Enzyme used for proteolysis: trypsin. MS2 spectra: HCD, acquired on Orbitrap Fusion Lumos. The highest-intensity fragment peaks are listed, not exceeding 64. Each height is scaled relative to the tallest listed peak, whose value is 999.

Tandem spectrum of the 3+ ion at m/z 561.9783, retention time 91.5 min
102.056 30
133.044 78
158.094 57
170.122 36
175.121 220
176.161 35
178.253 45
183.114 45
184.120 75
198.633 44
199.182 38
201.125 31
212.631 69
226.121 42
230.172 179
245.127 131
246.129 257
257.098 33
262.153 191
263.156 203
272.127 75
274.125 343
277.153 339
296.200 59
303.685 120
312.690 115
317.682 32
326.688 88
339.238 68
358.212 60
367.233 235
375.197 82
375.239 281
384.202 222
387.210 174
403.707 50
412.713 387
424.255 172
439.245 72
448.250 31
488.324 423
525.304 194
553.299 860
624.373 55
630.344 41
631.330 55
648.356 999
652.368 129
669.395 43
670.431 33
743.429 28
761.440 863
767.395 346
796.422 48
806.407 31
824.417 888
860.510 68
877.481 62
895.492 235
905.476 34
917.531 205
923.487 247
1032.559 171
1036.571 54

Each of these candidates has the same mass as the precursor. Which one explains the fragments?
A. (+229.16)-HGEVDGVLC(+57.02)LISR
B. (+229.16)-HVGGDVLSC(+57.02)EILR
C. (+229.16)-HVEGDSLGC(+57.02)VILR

A ((+229.16)-HGEVDGVLC(+57.02)LISR).

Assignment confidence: 0.99
Fragment annotation:
* 175.121 = y1 +R
* 262.153 = y2 +S
* 375.239 = y3 +I
* 488.324 = y4 +L
* 648.356 = y5 +C(+57.02)
* 761.440 = y6 +L
* 860.510 = y7 +V
* 917.531 = y8 +G
* 1032.559 = y9 +D
* 367.233 = b1 +(+229.16)-H
* 184.120 = b1^2+
* 424.255 = b2 +G
* 212.631 = b2^2+
* 553.299 = b3 +E
* 277.153 = b3^2+
* 652.368 = b4 +V
* 326.688 = b4^2+
* 767.395 = b5 +D
* 384.202 = b5^2+
* 824.417 = b6 +G
* 412.713 = b6^2+
* 923.487 = b7 +V
* 1036.571 = b8 +L
* 158.094 = y1-NH3
* 245.127 = y2-NH3
* 358.212 = y3-NH3
* 630.344 = y5-H2O
* 631.330 = y5-NH3
* 743.429 = y6-H2O
* 317.682 = b4-H2O^2+
* 375.197 = b5-H2O^2+
* 806.407 = b6-H2O
* 403.707 = b6-H2O^2+
* 905.476 = b7-H2O
* 339.238 = a1
* 525.304 = a3
* 624.373 = a4
* 796.422 = a6
* 895.492 = a7
* 183.114 = internal-IS-H2O
* 201.125 = internal-IS
* 246.129 = internal-LC(+57.02)-CO
* 272.127 = internal-VDG
* 274.125 = internal-LC(+57.02)
* 387.210 = internal-LC(+57.02)L
* 102.056 = imm(E)
* 133.044 = imm(C(cam))
* 230.172 = tag ion